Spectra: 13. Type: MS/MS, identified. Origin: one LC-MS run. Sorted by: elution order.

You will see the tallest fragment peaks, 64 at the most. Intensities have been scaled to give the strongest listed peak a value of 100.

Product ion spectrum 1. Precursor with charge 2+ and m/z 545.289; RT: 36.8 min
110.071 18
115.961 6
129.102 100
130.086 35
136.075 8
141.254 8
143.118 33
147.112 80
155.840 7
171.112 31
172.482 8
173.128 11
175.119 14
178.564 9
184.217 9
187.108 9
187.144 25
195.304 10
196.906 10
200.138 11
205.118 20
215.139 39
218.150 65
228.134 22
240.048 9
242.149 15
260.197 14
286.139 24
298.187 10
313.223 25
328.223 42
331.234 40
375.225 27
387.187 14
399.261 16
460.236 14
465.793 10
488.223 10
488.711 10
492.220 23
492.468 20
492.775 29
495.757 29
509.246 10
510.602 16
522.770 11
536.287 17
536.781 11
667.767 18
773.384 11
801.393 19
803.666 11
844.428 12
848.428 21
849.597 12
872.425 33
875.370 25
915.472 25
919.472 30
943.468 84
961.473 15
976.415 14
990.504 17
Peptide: VAALREC[+58.0055]AAK
Confidence: 90%
Neutral mass: 1088.563 Da
Identified fragments: [(147.112, "y1"), (218.150, "y2"), (848.428, "y7"), (919.472, "y8"), (460.236, "y8 2+"), (990.504, "y9"), (495.757, "y9 2+"), (171.112, "b2"), (242.149, "b3"), (801.393, "b7"), (872.425, "b8"), (943.468, "b9"), (129.102, "y1-H2O"), (130.086, "y1-NH3"), (200.138, "y2-H2O"), (143.118, "a2"), (844.428, "a8"), (915.472, "a9"), (536.287, "precursor-H2O 2+"), (536.781, "precursor-NH3 2+")]

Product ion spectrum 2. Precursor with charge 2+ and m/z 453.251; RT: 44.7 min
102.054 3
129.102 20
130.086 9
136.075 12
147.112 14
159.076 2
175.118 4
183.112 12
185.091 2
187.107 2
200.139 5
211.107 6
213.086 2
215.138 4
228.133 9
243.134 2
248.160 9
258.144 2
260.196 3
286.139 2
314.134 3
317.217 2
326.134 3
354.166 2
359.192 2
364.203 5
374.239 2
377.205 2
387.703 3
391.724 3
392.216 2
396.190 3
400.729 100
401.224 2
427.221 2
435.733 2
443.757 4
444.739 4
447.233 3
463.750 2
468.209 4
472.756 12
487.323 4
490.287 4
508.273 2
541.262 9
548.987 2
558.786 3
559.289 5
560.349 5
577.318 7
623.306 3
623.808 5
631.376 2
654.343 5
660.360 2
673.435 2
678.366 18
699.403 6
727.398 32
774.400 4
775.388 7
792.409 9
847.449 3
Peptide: LNTSLETK
Confidence: 99%
Calculated monoisotopic mass: 904.4866 Da
Neutral mass: 904.487 Da
Identified fragments: [(147.112, "y1"), (248.160, "y2"), (377.205, "y3"), (490.287, "y4"), (577.318, "y5"), (678.366, "y6"), (792.409, "y7"), (228.133, "b2"), (129.102, "y1-H2O"), (130.086, "y1-NH3"), (359.192, "y3-H2O"), (660.360, "y6-H2O"), (774.400, "y7-H2O"), (775.388, "y7-NH3"), (387.703, "y7-H2O 2+"), (211.107, "b2-NH3"), (200.139, "a2"), (444.739, "precursor-NH3 2+"), (102.054, "E immonium")]

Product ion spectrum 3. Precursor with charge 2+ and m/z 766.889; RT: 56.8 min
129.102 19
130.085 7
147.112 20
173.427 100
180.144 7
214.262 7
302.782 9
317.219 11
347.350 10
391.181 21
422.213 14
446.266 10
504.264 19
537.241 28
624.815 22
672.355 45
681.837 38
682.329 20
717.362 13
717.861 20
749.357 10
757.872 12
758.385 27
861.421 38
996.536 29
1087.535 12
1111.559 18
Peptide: VAGGHDGGPLPEEGIK
Confidence: 99%
Calculated monoisotopic mass: 1531.7631 Da
Neutral mass: 1531.763 Da
Identified fragments: [(147.112, "y1"), (317.219, "y3"), (446.266, "y4"), (672.355, "y6"), (996.536, "y10"), (1111.559, "y11"), (624.815, "y12 2+"), (681.837, "y14 2+"), (717.362, "y15 2+"), (422.213, "b5"), (537.241, "b6"), (861.421, "b10"), (129.102, "y1-H2O"), (130.085, "y1-NH3"), (717.861, "y15 2+ iso1")]

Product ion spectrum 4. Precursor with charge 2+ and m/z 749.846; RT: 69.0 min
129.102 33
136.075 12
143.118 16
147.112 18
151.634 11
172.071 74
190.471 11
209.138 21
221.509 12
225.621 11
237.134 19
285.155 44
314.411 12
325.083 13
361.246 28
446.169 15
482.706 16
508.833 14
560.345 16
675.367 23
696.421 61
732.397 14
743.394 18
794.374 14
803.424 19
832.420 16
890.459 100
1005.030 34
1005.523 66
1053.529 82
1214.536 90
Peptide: GNIC[+58.0055]YSQDAQTLK
Confidence: 90%
Neutral mass: 1497.677 Da
Identified fragments: [(147.112, "y1"), (361.246, "y3"), (560.345, "y5"), (675.367, "y6"), (803.424, "y7"), (890.459, "y8"), (1053.529, "y9"), (1214.536, "y10"), (172.071, "b2"), (285.155, "b3"), (446.169, "b4"), (129.102, "y1-H2O"), (325.083, "C[+58.0055]Y internal"), (136.075, "Y immonium")]

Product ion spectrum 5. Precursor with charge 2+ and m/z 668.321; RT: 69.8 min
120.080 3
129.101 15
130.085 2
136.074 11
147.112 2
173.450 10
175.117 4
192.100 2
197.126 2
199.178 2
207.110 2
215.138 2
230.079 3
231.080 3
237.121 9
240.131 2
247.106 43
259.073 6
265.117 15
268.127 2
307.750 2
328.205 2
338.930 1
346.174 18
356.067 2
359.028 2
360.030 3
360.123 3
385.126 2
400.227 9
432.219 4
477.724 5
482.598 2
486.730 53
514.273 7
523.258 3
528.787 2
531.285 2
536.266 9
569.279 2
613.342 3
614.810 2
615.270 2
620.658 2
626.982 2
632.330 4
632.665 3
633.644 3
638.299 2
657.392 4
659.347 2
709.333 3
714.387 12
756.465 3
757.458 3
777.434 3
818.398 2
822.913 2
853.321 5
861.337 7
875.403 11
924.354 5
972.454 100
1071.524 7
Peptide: YTVPC[+58.0055]TVNPQR
Confidence: 90%
Neutral mass: 1334.627 Da
Identified fragments: [(175.117, "y1"), (400.227, "y3"), (514.273, "y4"), (613.342, "y5"), (714.387, "y6"), (875.403, "y7"), (972.454, "y8"), (486.730, "y8 2+"), (1071.524, "y9"), (536.266, "y9 2+"), (265.117, "b2"), (477.724, "y8-H2O 2+"), (247.106, "b2-H2O"), (346.174, "b3-H2O"), (237.121, "a2"), (197.126, "VP internal"), (231.080, "PC[+58.0055]-CO internal"), (259.073, "PC[+58.0055] internal"), (360.123, "PC[+58.0055]T internal"), (136.074, "Y immonium")]

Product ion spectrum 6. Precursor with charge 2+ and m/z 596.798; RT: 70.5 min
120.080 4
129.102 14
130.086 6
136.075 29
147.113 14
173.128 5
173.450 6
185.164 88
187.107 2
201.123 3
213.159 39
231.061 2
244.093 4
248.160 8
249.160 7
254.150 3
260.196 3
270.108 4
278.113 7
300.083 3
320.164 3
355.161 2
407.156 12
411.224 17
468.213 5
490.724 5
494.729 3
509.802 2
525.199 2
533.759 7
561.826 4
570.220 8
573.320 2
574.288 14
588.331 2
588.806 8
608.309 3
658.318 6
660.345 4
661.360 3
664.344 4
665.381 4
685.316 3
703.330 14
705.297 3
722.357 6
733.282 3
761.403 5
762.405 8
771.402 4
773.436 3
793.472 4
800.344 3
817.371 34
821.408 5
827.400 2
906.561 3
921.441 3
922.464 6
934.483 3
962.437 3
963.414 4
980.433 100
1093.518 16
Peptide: VLYNEYYTK
Confidence: 99%
Calculated monoisotopic mass: 1191.5812 Da
Neutral mass: 1191.581 Da
Identified fragments: [(147.113, "y1"), (248.160, "y2"), (411.224, "y3"), (574.288, "y4"), (703.330, "y5"), (817.371, "y6"), (980.433, "y7"), (490.724, "y7 2+"), (1093.518, "y8"), (213.159, "b2"), (129.102, "y1-H2O"), (130.086, "y1-NH3"), (685.316, "y5-H2O"), (800.344, "y6-NH3"), (963.414, "y7-NH3"), (185.164, "a2"), (244.093, "NE internal"), (278.113, "YN internal"), (407.156, "YNE internal"), (570.220, "YNEY internal"), (136.075, "Y immonium")]

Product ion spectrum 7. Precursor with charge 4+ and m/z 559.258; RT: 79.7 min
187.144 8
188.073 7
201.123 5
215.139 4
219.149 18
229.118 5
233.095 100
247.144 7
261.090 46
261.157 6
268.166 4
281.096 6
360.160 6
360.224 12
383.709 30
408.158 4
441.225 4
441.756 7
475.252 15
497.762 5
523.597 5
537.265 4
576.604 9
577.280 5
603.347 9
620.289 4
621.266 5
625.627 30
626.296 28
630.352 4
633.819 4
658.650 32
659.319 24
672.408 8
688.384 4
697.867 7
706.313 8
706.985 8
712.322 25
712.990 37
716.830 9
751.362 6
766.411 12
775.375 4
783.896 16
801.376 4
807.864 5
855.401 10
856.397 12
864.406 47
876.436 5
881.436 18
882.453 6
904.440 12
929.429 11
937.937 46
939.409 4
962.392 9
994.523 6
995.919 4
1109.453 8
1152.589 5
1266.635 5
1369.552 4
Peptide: VC[+58.0055]VFC[+58.0055]GDKNGTIDYKDVNK
Confidence: 90%
Neutral mass: 2233.003 Da
Identified fragments: [(261.157, "y2"), (360.224, "y3"), (475.252, "y4"), (603.347, "y5"), (766.411, "y6"), (383.709, "y6 2+"), (881.436, "y7"), (441.225, "y7 2+"), (994.523, "y8"), (497.762, "y8 2+"), (1152.589, "y10"), (1266.635, "y11"), (633.819, "y11 2+"), (697.867, "y12 2+"), (783.896, "y14 2+"), (864.406, "y15 2+"), (576.604, "y15 3+"), (937.937, "y16 2+"), (625.627, "y16 3+"), (658.650, "y17 3+"), (712.322, "y18 3+"), (261.090, "b2"), (360.160, "b3"), (775.375, "y14-NH3 2+"), (855.401, "y15-H2O 2+"), (929.429, "y16-NH3 2+"), (233.095, "a2"), (187.144, "TI-CO internal"), (201.123, "ID-CO internal"), (215.139, "TI internal"), (219.149, "VF-CO internal"), (229.118, "ID internal"), (247.144, "VF internal"), (408.158, "C[+58.0055]VF internal")]

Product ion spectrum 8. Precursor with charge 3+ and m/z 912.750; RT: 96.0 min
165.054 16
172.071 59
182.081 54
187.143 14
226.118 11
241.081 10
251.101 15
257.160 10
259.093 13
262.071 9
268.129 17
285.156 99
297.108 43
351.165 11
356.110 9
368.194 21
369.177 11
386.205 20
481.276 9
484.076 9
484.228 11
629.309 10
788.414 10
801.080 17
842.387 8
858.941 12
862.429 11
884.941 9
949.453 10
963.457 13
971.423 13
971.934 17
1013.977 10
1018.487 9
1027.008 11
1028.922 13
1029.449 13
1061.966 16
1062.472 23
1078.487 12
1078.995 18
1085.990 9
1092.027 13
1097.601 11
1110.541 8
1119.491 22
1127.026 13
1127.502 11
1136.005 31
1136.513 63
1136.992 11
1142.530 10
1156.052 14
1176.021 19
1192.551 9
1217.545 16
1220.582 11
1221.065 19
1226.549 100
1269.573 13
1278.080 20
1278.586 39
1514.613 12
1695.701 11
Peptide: NGITIDGLEKPKDNIGEEEEEEDY
Confidence: 90%
Calculated monoisotopic mass: 2735.2297 Da
Neutral mass: 2735.228 Da
Identified fragments: [(182.081, "y1"), (297.108, "y2"), (1695.701, "y14"), (1061.966, "y18 2+"), (1119.491, "y19 2+"), (1176.021, "y20 2+"), (1226.549, "y21 2+"), (172.071, "b2"), (285.156, "b3"), (386.205, "b4"), (1027.008, "b19 2+"), (1156.052, "b21 2+"), (1220.582, "b22 2+"), (1278.080, "b23 2+"), (1217.545, "y21-H2O 2+"), (268.129, "b3-NH3"), (368.194, "b4-H2O"), (369.177, "b4-NH3"), (481.276, "b5-H2O"), (1018.487, "b19-NH3 2+"), (1269.573, "b23-NH3 2+"), (257.160, "a3"), (241.081, "EE-H2O internal"), (259.093, "EE internal"), (1062.472, "y18 2+ iso1"), (1278.586, "b23 2+ iso1")]

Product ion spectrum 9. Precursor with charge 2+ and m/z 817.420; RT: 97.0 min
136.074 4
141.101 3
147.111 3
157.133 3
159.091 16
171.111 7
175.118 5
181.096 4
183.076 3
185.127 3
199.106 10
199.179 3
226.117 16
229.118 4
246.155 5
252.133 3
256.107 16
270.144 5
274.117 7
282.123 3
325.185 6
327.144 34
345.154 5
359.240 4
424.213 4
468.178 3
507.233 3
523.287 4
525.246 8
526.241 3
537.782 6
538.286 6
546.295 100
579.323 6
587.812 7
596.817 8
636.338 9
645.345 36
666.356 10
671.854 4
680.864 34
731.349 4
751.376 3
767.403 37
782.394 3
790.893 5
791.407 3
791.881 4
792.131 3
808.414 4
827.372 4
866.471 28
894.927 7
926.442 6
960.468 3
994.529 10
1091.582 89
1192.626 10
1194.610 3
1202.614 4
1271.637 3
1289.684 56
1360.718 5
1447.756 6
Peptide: WSAPTPQVTSGYLAR
Confidence: 99%
Calculated monoisotopic mass: 1632.8260 Da
Neutral mass: 1632.825 Da
Identified fragments: [(175.118, "y1"), (246.155, "y2"), (359.240, "y3"), (579.323, "y5"), (666.356, "y6"), (767.403, "y7"), (866.471, "y8"), (994.529, "y9"), (1091.582, "y10"), (546.295, "y10 2+"), (1192.626, "y11"), (596.817, "y11 2+"), (1289.684, "y12"), (645.345, "y12 2+"), (1360.718, "y13"), (680.864, "y13 2+"), (1447.756, "y14"), (274.117, "b2"), (345.154, "b3"), (537.782, "y10-NH3 2+"), (587.812, "y11-H2O 2+"), (636.338, "y12-H2O 2+"), (671.854, "y13-H2O 2+"), (256.107, "b2-H2O"), (327.144, "b3-H2O"), (525.246, "b5-H2O"), (808.414, "precursor-H2O 2+"), (157.133, "LA-CO internal"), (171.111, "PT-CO internal"), (181.096, "PT-H2O internal"), (185.127, "LA internal"), (199.106, "PT internal"), (226.117, "PQ internal"), (252.133, "APT-H2O internal"), (270.144, "APT internal"), (325.185, "PQV internal"), (523.287, "PTPQV internal"), (136.074, "Y immonium"), (159.091, "W immonium"), (538.286, "y10-NH3 2+ iso1")]

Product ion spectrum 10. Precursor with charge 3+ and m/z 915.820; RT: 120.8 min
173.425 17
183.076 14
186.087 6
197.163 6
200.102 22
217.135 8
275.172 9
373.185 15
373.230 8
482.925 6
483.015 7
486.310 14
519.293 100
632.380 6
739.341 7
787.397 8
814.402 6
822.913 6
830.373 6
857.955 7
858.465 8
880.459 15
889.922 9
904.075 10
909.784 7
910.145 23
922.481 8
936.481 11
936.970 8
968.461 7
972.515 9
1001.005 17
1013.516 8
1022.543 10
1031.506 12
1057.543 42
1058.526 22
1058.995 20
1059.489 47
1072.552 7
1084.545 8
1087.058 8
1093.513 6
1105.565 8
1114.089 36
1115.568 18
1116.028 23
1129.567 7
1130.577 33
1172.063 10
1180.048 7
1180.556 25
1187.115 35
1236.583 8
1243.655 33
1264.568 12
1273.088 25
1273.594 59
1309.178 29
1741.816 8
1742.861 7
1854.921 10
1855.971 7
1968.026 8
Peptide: KMILSETVEQREEALNELIPFQK
Confidence: 99%
Calculated monoisotopic mass: 2744.4419 Da
Neutral mass: 2744.438 Da
Identified fragments: [(275.172, "y2"), (519.293, "y4"), (632.380, "y5"), (857.955, "y14 2+"), (922.481, "y15 2+"), (1022.543, "y17 2+"), (1087.058, "y18 2+"), (1130.577, "y19 2+"), (1187.115, "y20 2+"), (1243.655, "y21 2+"), (1309.178, "y22 2+"), (373.230, "b3"), (486.310, "b4"), (787.397, "b13 2+"), (822.913, "b14 2+"), (936.481, "b16 2+"), (1001.005, "b17 2+"), (1057.543, "b18 2+"), (1114.089, "b19 2+"), (814.402, "b14-NH3 2+"), (1854.921, "b16-NH3"), (1105.565, "b19-NH3 2+"), (910.145, "precursor-NH3 3+"), (373.185, "PFQ internal")]

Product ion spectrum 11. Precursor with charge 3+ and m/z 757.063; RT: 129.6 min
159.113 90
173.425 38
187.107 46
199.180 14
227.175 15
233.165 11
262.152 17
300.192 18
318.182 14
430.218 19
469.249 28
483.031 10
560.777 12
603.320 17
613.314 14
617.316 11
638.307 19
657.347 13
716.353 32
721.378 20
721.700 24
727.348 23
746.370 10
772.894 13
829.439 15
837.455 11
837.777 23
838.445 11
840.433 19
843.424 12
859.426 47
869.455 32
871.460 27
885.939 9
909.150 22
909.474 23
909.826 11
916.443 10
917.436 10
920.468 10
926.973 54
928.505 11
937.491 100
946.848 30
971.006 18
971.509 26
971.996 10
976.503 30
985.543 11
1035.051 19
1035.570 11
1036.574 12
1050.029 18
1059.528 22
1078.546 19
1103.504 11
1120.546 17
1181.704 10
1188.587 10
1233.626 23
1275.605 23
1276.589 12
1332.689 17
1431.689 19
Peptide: LGFVDGDRPYIVPLNFGYAR
Confidence: 99%
Calculated monoisotopic mass: 2268.1691 Da
Neutral mass: 2268.167 Da
Identified fragments: [(613.314, "y5"), (727.348, "y6"), (840.433, "y7"), (937.491, "y8"), (469.249, "y8 2+"), (1036.574, "y9"), (869.455, "y15 2+"), (926.973, "y16 2+"), (976.503, "y17 2+"), (1050.029, "y18 2+"), (1078.546, "y19 2+"), (318.182, "b3"), (1120.546, "b10"), (560.777, "b10 2+"), (1233.626, "b11"), (617.316, "b11 2+"), (1332.689, "b12"), (920.468, "y8-NH3"), (1103.504, "b10-NH3")]

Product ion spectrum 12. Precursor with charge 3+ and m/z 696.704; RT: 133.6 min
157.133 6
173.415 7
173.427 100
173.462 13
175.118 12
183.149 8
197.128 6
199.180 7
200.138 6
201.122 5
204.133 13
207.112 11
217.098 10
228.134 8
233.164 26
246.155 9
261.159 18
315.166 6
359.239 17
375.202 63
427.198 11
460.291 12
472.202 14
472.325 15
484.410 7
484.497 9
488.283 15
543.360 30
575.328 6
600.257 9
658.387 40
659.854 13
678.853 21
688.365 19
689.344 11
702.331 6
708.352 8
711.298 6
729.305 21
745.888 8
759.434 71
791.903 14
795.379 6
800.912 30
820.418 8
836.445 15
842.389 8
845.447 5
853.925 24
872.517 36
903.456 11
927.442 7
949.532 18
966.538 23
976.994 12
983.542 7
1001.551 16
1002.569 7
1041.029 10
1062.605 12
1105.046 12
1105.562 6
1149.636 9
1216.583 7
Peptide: FINLPGTTDQELTDALIAR
Confidence: 99%
Calculated monoisotopic mass: 2087.0899 Da
Neutral mass: 2087.090 Da
Identified fragments: [(175.118, "y1"), (246.155, "y2"), (359.239, "y3"), (472.325, "y4"), (543.360, "y5"), (658.387, "y6"), (759.434, "y7"), (872.517, "y8"), (1001.551, "y9"), (800.912, "y15 2+"), (261.159, "b2"), (375.202, "b3"), (488.283, "b4"), (1216.583, "b11"), (983.542, "y9-H2O"), (791.903, "y15-H2O 2+"), (233.164, "a2"), (460.291, "a4"), (200.138, "IN-CO internal"), (228.134, "IN internal"), (472.202, "PGTTD internal"), (600.257, "PGTTDQ internal")]

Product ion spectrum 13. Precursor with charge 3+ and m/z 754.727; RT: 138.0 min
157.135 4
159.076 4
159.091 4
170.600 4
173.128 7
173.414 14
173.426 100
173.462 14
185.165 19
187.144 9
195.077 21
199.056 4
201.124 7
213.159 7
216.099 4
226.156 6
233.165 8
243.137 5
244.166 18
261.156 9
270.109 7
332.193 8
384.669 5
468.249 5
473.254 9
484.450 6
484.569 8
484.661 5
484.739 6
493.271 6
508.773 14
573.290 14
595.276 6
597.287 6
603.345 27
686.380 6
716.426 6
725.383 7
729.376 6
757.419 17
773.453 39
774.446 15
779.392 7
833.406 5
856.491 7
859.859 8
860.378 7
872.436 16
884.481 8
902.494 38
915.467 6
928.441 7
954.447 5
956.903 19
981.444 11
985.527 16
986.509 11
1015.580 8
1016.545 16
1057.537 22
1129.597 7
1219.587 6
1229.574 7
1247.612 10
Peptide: FLKPGDVVEC[+58.0055]TIEGIGTIANK
Confidence: 90%
Neutral mass: 2261.159 Da
Identified fragments: [(332.193, "y3"), (603.345, "y6"), (716.426, "y7"), (773.453, "y8"), (902.494, "y9"), (1015.580, "y10"), (261.156, "b2"), (757.419, "b7"), (856.491, "b8"), (985.527, "b9"), (493.271, "b9 2+"), (1247.612, "b11"), (884.481, "y9-H2O"), (928.441, "y18-H2O 2+"), (1229.574, "b11-H2O"), (233.165, "a2"), (270.109, "PGD internal"), (597.287, "PGDVVE internal")]

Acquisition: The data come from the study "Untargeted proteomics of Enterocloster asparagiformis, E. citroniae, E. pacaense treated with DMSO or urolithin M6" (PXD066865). Sample conditions: material: cell lysate; treatment: vehicle (DMSO); time: 4 h. Protease: trypsin. Analysis was carried out on Orbitrap Fusion.